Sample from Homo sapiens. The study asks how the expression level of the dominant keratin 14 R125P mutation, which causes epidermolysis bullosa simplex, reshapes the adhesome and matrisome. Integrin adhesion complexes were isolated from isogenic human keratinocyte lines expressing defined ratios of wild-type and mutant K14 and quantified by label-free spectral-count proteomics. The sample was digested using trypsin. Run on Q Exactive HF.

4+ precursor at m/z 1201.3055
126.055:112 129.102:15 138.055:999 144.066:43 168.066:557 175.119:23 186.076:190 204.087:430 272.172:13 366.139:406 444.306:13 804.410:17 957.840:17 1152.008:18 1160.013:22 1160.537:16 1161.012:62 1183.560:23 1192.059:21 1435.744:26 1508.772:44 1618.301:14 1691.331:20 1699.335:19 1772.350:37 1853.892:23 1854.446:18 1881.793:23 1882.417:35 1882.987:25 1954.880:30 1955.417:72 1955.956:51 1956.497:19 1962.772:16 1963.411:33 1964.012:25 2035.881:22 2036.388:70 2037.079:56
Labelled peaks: no ion series assigned
Possible peptides: no confident match